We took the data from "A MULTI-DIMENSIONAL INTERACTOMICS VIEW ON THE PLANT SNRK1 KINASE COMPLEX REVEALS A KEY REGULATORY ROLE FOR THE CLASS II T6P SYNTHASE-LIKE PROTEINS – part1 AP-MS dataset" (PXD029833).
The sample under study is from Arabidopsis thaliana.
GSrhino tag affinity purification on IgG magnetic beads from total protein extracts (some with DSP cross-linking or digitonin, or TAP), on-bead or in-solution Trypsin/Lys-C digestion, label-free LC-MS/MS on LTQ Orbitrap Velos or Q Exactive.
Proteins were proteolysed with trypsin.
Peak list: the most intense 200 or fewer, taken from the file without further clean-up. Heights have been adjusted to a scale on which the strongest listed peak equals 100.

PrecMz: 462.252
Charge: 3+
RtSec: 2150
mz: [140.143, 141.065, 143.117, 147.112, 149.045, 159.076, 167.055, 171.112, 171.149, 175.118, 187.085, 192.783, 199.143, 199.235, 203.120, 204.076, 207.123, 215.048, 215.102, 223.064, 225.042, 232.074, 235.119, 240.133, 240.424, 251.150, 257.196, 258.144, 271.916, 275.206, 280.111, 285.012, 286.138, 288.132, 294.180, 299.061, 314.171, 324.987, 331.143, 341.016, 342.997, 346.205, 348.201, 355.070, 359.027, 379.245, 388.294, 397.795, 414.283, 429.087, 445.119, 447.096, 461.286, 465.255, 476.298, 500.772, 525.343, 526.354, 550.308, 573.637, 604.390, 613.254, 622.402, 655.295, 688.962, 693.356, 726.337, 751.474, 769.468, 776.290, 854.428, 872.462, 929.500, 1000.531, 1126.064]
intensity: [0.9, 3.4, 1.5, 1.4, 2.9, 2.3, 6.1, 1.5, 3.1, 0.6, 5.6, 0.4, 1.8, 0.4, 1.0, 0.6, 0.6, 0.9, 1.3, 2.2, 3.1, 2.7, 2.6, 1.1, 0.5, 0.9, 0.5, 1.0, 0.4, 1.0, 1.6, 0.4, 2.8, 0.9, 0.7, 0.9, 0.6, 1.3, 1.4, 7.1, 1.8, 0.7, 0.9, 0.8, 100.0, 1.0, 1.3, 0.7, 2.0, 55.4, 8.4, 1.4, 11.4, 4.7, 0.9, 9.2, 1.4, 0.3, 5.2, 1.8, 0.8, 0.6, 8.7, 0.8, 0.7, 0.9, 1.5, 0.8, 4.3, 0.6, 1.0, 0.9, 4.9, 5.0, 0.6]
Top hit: ADVVAC[+57.0215]FPHLKK - 0.99
Chemical formula: C63H101N17O16S
Calculated monoisotopic mass: 1383.7333 Da
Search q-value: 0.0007
Observed mass: 1383.734 Da
Residues whose order the peaks leave open: A1-V3
Fragment matches: 147.112 y1 | 159.076 a2 | 257.196 y2-H2O | 258.144 a3 | 275.206 y2 | 286.138 b3 | 388.294 y3 | 465.255 y7 2+ | 500.772 y8 2+ | 525.343 y4 | 550.308 y9 2+ | 622.402 y5 | 769.468 y6 | 929.500 y7 | 1000.531 y8